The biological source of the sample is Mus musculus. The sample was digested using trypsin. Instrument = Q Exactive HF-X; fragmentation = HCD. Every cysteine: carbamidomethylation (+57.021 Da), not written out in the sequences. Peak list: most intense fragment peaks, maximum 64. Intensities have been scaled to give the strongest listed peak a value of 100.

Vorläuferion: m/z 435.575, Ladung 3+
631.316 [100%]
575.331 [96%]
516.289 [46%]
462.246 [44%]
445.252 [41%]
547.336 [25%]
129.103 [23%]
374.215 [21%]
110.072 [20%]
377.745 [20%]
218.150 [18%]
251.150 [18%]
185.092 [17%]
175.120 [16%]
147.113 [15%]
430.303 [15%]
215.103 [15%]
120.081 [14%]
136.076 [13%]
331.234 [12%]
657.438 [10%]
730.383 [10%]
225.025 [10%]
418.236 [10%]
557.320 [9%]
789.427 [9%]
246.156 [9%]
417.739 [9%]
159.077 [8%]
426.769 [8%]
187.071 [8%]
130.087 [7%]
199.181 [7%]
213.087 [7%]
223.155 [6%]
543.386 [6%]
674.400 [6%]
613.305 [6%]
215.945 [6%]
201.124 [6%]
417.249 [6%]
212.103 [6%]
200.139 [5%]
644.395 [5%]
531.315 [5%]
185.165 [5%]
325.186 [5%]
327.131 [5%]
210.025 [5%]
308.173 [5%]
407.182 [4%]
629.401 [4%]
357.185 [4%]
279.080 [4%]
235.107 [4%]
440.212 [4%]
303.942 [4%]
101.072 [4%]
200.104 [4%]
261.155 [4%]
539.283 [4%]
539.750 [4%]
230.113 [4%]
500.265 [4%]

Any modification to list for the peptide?
None to report.

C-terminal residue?
Arginine, symbol R.

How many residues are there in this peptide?
The peptide has 13 residues.

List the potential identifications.
HLGPGLVDAAQAR - firm, 99%

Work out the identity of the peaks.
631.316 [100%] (y6)
575.331 [96%] (b6)
516.289 [46%] (y5)
462.246 [44%] (b5)
445.252 [41%] (y4)
547.336 [25%] (a6)
129.103 [23%] (n/a)
374.215 [21%] (y3)
110.072 [20%] (imm. H)
377.745 [20%] (n/a)
218.150 [18%] (n/a)
251.150 [18%] (b2)
185.092 [17%] (n/a)
175.120 [16%] (y1)
147.113 [15%] (n/a)
430.303 [15%] (n/a)
215.103 [15%] (int(VD))
120.081 [14%] (n/a)
136.076 [13%] (n/a)
331.234 [12%] (n/a)
657.438 [10%] (n/a)
730.383 [10%] (y7)
225.025 [10%] (n/a)
418.236 [10%] (n/a)
557.320 [9%] (b6-H2O)
789.427 [9%] (b8)
246.156 [9%] (y2)
417.739 [9%] (n/a)
159.077 [8%] (int(DA-CO))
426.769 [8%] (n/a)
187.071 [8%] (int(DA))
130.087 [7%] (n/a)
199.181 [7%] (n/a)
213.087 [7%] (n/a)
223.155 [6%] (a2)
543.386 [6%] (n/a)
674.400 [6%] (b7)
613.305 [6%] (y6-H2O)
215.945 [6%] (n/a)
201.124 [6%] (n/a)
417.249 [6%] (n/a)
212.103 [6%] (int(GPG))
200.139 [5%] (n/a)
644.395 [5%] (n/a)
531.315 [5%] (n/a)
185.165 [5%] (n/a)
325.186 [5%] (int(LGPG))
327.131 [5%] (n/a)
210.025 [5%] (n/a)
308.173 [5%] (b3)
407.182 [4%] (n/a)
629.401 [4%] (n/a)
357.185 [4%] (y3-NH3)
279.080 [4%] (n/a)
235.107 [4%] (n/a)
440.212 [4%] (n/a)
303.942 [4%] (n/a)
101.072 [4%] (imm. Q)
200.104 [4%] (int(AQ))
261.155 [4%] (n/a)
539.283 [4%] (n/a)
539.750 [4%] (n/a)
230.113 [4%] (n/a)
500.265 [4%] (n/a)

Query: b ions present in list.
b2, b3, b5, b6, b7 and b8.

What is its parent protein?
Amine oxidase [copper-containing] 2 (Aoc2, Q812C9), residues 74 to 86; it is shared, with other genes numbering 1.

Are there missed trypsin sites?
Zero.

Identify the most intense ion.
The ion y6 accounts for m/z 631.316: the last 6 residues (DAAQAR), charge 1+.